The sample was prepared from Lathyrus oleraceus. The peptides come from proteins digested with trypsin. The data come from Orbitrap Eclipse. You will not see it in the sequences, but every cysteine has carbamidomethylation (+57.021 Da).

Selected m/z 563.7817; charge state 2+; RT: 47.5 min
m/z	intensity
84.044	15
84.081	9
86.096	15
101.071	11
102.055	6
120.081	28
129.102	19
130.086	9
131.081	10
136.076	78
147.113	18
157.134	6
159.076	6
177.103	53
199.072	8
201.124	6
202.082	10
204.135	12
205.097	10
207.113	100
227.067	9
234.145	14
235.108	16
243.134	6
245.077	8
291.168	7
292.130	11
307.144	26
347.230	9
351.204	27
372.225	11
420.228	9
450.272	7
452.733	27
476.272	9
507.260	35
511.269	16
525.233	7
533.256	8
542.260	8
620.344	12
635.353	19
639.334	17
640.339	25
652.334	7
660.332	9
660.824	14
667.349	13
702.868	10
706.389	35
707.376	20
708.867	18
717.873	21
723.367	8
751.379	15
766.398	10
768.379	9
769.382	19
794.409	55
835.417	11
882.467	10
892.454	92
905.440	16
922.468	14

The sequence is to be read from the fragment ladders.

Precursor: m/z 563.7817; charge: 2+; neutral mass: 1125.549 Da.

y ladder (C-terminus first), start = water + proton (19.018):
y1 147.113: +128.095 = K
y2 307.144: +160.031 = C(+57.02)
y3 420.228: +113.084 = L/I
y4 507.260: +87.032 = S
y5 620.344: +113.084 = L/I
y6 707.376: +87.032 = S
y7 794.409: +87.033 = S
y8 922.468: +128.059 = Q
Remainder from the last y ion to MH+: 204.09 = a gap that could be F + G

These singly charged ions give only part of the sequence: <204.09>QSSLSLCK. Each L may be isoleucine.

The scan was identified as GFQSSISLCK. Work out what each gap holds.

204.09 = GF (calculated 204.090)
Whole peptide: calculated 1125.549 Da, measured 1125.549.

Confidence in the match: high, 99%
Identified fragments: immonium Q-NH3 = 84.044; immonium K-NH3 = 84.081; immonium L/I = 86.096; immonium Q = 101.071; immonium F = 120.081; y1-H2O = 129.102; y1-NH3 = 130.086; y1 = 147.113; a2 = 177.103; b2 = 205.097; y2 = 307.144; y3 = 420.228; y8-H2O^2 = 452.733; y4 = 507.260; y5 = 620.344; y6 = 707.376; y7 = 794.409; y8-NH3 = 905.440; y8 = 922.468
Another precursor seems to contribute: EDLEYELSK [z=2] - y2 = 234.145; b2 = 245.077; y3 = 347.230; y4 = 476.272; y5 = 639.334; y6 = 768.379